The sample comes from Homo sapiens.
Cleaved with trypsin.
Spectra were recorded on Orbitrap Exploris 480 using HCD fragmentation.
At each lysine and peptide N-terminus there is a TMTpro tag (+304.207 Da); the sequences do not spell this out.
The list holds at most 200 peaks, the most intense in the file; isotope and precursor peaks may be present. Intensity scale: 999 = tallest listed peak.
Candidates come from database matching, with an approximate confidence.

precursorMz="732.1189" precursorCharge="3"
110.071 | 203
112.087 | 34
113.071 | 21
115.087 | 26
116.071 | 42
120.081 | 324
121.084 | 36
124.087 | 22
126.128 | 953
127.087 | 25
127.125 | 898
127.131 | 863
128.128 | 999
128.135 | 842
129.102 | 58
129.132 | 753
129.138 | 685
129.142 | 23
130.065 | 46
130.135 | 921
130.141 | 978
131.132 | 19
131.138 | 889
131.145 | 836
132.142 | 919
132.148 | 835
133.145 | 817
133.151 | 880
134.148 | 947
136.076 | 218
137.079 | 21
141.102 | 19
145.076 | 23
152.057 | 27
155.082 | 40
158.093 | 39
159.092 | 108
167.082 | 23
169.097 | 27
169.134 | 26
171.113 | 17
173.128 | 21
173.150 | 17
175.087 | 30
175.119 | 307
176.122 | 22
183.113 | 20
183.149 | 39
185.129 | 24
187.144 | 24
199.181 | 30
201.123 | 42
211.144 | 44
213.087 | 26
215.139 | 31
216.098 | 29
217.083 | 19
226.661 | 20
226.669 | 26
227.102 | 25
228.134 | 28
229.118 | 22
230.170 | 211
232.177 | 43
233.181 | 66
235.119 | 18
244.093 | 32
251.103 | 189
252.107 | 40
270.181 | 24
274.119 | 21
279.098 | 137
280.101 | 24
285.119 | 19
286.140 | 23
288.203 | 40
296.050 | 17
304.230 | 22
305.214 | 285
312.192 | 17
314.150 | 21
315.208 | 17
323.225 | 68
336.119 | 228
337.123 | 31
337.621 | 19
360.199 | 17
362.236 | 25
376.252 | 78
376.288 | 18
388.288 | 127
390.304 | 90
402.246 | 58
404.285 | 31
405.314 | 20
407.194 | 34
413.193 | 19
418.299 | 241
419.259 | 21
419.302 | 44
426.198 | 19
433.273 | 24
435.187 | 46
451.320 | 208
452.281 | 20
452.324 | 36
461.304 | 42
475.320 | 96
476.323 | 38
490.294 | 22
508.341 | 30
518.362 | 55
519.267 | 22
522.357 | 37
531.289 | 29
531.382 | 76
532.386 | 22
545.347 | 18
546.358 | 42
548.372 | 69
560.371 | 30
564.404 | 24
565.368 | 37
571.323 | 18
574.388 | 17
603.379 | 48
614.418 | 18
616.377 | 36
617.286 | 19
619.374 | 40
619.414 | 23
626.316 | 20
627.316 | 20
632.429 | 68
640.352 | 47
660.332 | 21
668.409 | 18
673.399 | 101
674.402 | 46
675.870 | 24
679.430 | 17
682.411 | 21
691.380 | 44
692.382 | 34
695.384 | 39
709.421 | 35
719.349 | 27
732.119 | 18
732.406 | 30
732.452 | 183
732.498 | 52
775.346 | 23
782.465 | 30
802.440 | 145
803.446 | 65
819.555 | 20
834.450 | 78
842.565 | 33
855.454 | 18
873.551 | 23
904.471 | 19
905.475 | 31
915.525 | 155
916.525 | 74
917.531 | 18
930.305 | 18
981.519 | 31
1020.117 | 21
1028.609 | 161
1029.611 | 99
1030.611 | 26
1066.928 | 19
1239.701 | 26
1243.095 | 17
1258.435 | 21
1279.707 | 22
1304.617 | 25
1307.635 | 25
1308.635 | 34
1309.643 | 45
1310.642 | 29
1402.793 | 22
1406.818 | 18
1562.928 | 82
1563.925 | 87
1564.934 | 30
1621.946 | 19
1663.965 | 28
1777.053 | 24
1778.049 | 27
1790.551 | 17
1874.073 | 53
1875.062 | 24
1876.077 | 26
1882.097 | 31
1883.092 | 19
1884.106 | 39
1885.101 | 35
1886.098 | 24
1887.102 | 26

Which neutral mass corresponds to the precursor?
By the relation M = (m/z − 1.00728) × 3, M is 2193.335 Da.

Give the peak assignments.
[(112.09, "imm R-NH3"), (120.08, "imm F"), (121.08, "imm F 13C"), (126.13, "reporter"), (127.13, "reporter"), (127.13, "reporter"), (128.13, "reporter"), (128.14, "reporter"), (129.13, "reporter"), (129.14, "reporter"), (129.14, "reporter"), (130.14, "reporter"), (130.14, "reporter"), (131.13, "reporter"), (131.14, "reporter"), (131.15, "reporter"), (132.14, "reporter"), (132.15, "reporter"), (133.15, "reporter"), (133.15, "reporter"), (134.15, "reporter"), (158.09, "y1-NH3"), (175.12, "y1"), (176.12, "y1 13C"), (288.20, "y2"), (305.21, "intact tag"), (312.19, "internal-LTP"), (390.30, "a1"), (402.25, "y3"), (418.30, "b1"), (419.30, "b1 13C"), (531.29, "y4"), (531.38, "b2"), (532.39, "b2 13C"), (614.42, "b3-H2O"), (632.43, "b3"), (660.33, "y5"), (709.42, "internal-FKE"), (732.12, "parent+++"), (842.57, "b5"), (1239.70, "y7"), (1562.93, "y10"), (1563.93, "y10 13C"), (1564.93, "y10 13C2"), (1663.97, "y11"), (1777.05, "y12"), (1778.05, "y12 13C")]

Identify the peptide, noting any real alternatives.
ILTPIIFKEENLR
Match confidence: 99%
Other possibilities: nothing close

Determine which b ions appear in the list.
b1, b2, b3 and b5.

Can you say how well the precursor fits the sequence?
The calculated m/z comes out at 732.1200, for an error of -1.5 ppm.